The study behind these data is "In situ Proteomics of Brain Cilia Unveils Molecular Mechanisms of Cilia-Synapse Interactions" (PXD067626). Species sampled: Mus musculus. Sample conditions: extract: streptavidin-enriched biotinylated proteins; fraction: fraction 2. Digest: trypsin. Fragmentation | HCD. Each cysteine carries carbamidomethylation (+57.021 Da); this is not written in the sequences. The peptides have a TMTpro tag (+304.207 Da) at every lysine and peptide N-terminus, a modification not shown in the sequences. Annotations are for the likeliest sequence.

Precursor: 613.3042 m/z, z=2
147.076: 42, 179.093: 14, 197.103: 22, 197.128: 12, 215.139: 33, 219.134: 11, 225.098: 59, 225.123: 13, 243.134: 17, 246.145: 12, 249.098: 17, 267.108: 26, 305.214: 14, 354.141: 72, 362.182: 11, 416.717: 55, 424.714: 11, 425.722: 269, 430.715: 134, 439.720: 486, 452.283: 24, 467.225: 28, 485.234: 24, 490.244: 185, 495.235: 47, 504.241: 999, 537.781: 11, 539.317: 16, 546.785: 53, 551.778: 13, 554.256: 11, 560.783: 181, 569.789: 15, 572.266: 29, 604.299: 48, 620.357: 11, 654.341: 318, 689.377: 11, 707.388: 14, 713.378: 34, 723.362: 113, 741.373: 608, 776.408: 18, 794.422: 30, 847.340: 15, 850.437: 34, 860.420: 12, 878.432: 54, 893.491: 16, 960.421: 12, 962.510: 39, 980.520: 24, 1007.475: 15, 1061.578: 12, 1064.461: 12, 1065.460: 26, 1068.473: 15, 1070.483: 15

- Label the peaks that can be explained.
  m/z 504.24: b6^2
m/z 741.37: b4
m/z 439.72: b5^2
m/z 654.34: b3
m/z 560.78: b7^2
m/z 430.72: b5-18^2
m/z 723.36: b4-18
m/z 354.14: internal-SHE
m/z 225.10: internal-SH
m/z 878.43: b5
m/z 604.30: precursor-18^2
m/z 495.24: b6-18^2
m/z 850.44: a5
m/z 713.38: a4
m/z 215.14: internal-EL-28
m/z 572.27: y5
m/z 467.23: y4-18
m/z 267.11: internal-HE
m/z 452.28: b1
m/z 485.23: y4
m/z 197.10: internal-SH-28
m/z 249.10: internal-HE-18
m/z 243.13: internal-EL
m/z 539.32: b2
m/z 1007.48: b6
m/z 305.21: cleaved tag
m/z 551.78: b7-18^2
m/z 225.12: internal-EL-18
m/z 860.42: b5-18
m/z 219.13: y2
m/z 554.26: y5-18

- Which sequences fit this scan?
  FSDSHELS, 99%

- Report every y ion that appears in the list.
  y2, y4 and y5.